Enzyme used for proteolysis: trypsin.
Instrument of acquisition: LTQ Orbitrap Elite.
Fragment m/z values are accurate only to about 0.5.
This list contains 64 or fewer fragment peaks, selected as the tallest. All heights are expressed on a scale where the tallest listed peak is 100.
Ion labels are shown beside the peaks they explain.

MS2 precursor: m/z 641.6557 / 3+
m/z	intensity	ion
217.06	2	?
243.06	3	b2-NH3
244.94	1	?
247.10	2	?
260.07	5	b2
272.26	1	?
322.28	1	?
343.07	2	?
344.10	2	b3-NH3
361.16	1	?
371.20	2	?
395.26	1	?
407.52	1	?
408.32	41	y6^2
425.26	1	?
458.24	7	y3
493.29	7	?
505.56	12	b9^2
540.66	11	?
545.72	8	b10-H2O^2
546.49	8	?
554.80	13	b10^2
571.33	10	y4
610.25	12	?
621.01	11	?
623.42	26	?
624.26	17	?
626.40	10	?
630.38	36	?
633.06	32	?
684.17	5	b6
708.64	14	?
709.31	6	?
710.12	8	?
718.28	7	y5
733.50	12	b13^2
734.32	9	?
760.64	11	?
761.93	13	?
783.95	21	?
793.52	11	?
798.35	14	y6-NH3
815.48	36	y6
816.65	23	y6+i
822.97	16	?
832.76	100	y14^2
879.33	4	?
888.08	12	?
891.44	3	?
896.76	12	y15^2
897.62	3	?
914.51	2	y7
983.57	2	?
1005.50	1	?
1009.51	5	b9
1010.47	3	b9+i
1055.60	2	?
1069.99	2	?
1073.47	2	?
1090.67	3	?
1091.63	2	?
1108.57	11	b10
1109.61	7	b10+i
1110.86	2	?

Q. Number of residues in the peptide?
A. Length: 16 residues.

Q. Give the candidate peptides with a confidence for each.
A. MQTADHPEVVPFLYNR[Label:13C(6)]
How sure: confident

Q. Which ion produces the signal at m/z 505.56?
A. The peak at m/z 505.56 is assigned to b9^2, which represents the first 9 residues (MQTADHPEV), charge 2+.